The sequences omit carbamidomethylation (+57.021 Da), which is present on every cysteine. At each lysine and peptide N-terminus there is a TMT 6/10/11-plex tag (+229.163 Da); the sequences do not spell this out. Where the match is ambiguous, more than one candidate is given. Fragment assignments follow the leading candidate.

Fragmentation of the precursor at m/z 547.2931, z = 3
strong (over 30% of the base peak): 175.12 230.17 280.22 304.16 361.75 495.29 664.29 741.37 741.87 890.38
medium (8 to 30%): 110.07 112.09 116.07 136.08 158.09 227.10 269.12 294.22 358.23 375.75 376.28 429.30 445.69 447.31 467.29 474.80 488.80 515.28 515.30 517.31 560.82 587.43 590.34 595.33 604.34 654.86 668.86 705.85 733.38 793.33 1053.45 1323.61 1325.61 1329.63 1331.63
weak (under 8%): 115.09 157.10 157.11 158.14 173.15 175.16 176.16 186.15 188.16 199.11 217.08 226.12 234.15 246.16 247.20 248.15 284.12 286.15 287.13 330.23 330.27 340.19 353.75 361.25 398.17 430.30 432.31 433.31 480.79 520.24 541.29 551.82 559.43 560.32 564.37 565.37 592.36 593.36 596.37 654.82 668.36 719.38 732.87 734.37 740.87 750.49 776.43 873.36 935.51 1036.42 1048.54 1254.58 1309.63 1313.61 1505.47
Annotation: y1+ +R (175.12); y2+ +E (304.16); y4+ +SE (520.24); y6+ +GS (664.29); y7+ +E (793.33); y8+ +P (890.38); y8++ (445.69); y9+ +Y (1053.45); b1+ +K (587.43); b1++ (294.22); b2+ +Y (750.49); b2++ (375.75); b4++ +PE (488.80); b5++ +G (517.31); b6++ +S (560.82); b7++ +S (604.34); b8++ +E (668.86); b9++ +E (733.38); y1-H2O+ (157.11); y1-NH3+ (158.09); y2-H2O+ (286.15); y2-NH3+ (287.13); y8-NH3+ (873.36); y9-NH3+ (1036.42); b6-H2O++ (551.82); b7-H2O++ (595.33); a1+ (559.43); prec-H2O+++ (541.29); int(PEG) (284.12); immonium R-NH3 (112.09); immonium Y (136.08); whole tag (230.17)
First choice: KYPEGSSEER
Chance of being right: 99%
PTMs: only the fixed ones | Calculated mass: 1638.8619 Da | Precursor mass error: -2.7 ppm | Intensity explained: 47% | Residues the ladder does not order: none

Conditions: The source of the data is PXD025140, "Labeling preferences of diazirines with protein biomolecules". Organism of origin: Homo sapiens. The sample: strain: SK-N-SH; material: cells; extract: streptavidin enrichment of probe-labelled proteins, tryptic peptides; fraction: fraction 2. Digested with trypsin. Acquisition: HCD on Orbitrap Fusion.